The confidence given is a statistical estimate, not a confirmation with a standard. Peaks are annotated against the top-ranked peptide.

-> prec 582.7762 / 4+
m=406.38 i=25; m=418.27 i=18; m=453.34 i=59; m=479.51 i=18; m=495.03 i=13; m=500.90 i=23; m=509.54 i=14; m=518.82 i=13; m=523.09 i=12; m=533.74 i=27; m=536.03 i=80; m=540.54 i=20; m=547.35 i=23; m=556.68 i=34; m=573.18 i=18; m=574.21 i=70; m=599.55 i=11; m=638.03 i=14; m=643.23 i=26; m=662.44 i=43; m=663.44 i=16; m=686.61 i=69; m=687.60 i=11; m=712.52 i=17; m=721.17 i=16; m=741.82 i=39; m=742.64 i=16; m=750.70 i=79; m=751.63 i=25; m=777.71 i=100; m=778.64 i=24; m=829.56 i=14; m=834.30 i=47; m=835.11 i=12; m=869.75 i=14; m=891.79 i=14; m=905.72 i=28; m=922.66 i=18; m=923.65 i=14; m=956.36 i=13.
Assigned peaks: 418.27 -> y3 | 479.51 -> b9++ | 500.90 -> y13+++ | 523.09 -> b10++ | 547.35 -> y4 | 556.68 -> b16+++ | 599.55 -> y10++ | 643.23 -> b6 or y11++ | 662.44 -> y5 | 686.61 -> y12++ | 721.17 -> b14++ | 750.70 -> y13++ | 777.71 -> b15++ | 829.56 -> b8 | 834.30 -> b16++ | 891.79 -> b17++ | 956.36 -> b18++
Candidate peptides: {"KQEEGASVQSSGHDLIDEWGR": "99%"}
Modified residues: none | Elemental formula: C97H150N30O37 | Explained intensity: 49% | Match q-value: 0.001 | Protein's organism: Selaginella moellendorffii | Neutral mass: 2327.076 Da

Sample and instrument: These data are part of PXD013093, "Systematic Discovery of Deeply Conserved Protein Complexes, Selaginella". Organism: Selaginella moellendorffii. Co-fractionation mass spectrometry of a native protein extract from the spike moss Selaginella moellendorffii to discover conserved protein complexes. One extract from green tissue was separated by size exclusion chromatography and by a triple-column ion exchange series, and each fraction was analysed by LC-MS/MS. Recorded for this sample: run type: fraction series; material: green tissue; extract: native protein extract, size exclusion chromatography; fraction: SEC fraction 26. The protease used was trypsin. The data come from Orbitrap Fusion Lumos. The fragment scans are low resolution (about ±0.5 m/z).